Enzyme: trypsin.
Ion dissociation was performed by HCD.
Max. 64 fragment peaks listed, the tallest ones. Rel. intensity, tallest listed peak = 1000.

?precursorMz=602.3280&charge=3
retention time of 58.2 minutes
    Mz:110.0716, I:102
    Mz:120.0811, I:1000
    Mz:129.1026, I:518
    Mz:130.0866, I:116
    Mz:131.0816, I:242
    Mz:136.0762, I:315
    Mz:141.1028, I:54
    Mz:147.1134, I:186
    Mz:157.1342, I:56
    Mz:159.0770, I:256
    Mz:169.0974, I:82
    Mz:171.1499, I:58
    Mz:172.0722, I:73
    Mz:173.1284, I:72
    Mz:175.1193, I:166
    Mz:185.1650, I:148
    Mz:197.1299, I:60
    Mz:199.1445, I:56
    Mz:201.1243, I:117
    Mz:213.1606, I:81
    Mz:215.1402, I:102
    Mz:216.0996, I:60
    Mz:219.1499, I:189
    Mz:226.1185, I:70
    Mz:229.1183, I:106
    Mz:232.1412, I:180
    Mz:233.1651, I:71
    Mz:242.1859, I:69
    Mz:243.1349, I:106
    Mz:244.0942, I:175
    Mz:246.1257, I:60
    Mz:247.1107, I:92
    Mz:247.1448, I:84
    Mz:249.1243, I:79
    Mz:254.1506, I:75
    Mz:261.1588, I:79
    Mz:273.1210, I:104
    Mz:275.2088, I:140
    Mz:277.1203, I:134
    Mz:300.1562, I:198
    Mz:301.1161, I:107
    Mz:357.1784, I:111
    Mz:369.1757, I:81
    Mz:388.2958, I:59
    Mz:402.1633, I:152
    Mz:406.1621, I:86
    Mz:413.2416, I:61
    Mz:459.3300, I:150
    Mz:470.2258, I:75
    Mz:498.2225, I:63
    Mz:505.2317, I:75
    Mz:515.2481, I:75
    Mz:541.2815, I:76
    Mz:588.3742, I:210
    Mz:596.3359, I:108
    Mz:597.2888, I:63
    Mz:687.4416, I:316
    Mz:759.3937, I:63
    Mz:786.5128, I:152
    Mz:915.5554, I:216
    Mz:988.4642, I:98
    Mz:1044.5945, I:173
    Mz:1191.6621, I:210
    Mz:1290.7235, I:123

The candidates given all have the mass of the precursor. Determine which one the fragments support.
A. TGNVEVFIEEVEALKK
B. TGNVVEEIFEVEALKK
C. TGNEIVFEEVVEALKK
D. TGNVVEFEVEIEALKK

Answer: C (TGNEIVFEEVVEALKK). Matching b and y ions: 8 for A, 8 for B, 16 for C and 7 for D.

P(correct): 99%
What each peak is: y1 = 147.1134; y2 = 275.2088; y3 = 388.2958; y4 = 459.3300; y5 = 588.3742; y6 = 687.4416; y7 = 786.5128; y8 = 915.5554; y9 = 1044.5945; y10 = 1191.6621; y10^2+ = 596.3359; y11 = 1290.7235; b2 = 159.0770; b3 = 273.1210; b4 = 402.1633; b5 = 515.2481; y1-H2O = 129.1026; y1-NH3 = 130.0866; b5-NH3 = 498.2225; b6-NH3 = 597.2888; a2 = 131.0816; int. VV-CO = 171.1499; int. GN = 172.0722; int. IV-CO = 185.1650; int. VV = 199.1445; int. EV-CO = 201.1243; int. IV = 213.1606; int. EI-CO = 215.1402; int. NE-CO = 216.0996; int. VF-CO = 219.1499; int. EV = 229.1183; int. LK = 242.1859; int. EI = 243.1349; int. NE = 244.0942; int. VF = 247.1448; int. FE-CO = 249.1243; int. FE = 277.1203; int. VEA = 300.1562; int. GNE = 301.1161; int. NEI = 357.1784; int. FEE = 406.1621; int. VEAL = 413.2416; int. VFEE = 505.2317; imm(F) = 120.0811